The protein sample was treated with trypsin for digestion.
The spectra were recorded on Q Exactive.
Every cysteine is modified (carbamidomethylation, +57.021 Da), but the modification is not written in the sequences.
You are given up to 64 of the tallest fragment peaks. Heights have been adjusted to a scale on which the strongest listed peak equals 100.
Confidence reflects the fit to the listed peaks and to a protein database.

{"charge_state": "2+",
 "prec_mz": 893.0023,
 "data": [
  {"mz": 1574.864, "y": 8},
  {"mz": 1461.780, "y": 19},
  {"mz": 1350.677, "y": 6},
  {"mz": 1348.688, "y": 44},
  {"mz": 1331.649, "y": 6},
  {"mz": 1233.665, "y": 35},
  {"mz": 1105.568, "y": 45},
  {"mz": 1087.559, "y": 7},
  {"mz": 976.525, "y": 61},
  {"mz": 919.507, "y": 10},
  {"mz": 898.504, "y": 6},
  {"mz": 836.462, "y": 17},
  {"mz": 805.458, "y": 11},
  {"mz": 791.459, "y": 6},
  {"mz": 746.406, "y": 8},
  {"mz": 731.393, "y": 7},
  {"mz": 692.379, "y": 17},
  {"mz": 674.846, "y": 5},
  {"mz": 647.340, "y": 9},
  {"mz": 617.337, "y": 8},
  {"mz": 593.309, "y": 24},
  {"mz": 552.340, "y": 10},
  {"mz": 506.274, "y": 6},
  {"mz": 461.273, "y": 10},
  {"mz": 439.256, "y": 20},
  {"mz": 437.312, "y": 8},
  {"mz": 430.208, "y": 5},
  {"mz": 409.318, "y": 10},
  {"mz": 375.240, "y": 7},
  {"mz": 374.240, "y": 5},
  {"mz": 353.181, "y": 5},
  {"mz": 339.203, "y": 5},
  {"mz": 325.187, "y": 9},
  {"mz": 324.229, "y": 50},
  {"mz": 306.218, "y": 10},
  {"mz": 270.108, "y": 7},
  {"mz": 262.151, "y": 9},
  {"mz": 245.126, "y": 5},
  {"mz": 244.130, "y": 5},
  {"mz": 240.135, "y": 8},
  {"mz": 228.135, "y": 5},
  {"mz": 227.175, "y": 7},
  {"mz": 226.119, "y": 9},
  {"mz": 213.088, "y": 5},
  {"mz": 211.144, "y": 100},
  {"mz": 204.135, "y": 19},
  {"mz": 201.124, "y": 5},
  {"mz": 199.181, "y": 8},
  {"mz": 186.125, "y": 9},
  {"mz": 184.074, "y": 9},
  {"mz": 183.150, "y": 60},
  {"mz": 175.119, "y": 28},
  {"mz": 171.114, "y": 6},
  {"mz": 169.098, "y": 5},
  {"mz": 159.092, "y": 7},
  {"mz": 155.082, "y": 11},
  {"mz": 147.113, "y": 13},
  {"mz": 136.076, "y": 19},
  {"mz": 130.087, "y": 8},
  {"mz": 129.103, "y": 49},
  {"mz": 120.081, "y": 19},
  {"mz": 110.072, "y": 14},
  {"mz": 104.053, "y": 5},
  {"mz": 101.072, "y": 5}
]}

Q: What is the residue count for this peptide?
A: It contains 16 residues.

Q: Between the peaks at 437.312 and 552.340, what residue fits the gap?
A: Here the gap is 115.028, a match for aspartate (D) with its residue mass of 115.027.

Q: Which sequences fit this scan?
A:
1) LPIIDKEGNLVSMISR	99%

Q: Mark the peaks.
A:
y(1)	175.12
y(2)	262.15
y(3)	375.24
y(4)	506.27
y(5)	593.31
y(6)	692.38
y(7)	805.46
y(8)	919.51
y(9)	976.53
y(10)	1105.57
y(11)	1233.67
y(11)^2	617.34
y(12)	1348.69
y(12)^2	674.85
y(13)	1461.78
y(13)^2	731.39
y(14)	1574.86
y(15)^2	836.46
b(2)	211.14
b(3)	324.23
b(4)	437.31
b(5)	552.34
y(2)-NH3	245.13
y(10)-H2O	1087.56
y(12)-NH3	1331.65
b(3)-H2O	306.22
b(7)-H2O	791.46
a(2)	183.15
a(4)	409.32
int. II-CO	199.18
int. IS	201.12
int. II	227.18
int. NL	228.14
int. DK	244.13
int. PIID	439.26
immonium M	104.05

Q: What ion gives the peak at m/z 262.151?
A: m/z 262.151 corresponds to y(2), i.e. the last 2 residues (SR), charge 1+.

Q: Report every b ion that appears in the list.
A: b2, b3, b4 and b5.

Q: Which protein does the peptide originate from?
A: Inosine-5'-monophosphate dehydrogenase (NCU03117, Q7SFX7), residues 217 to 232.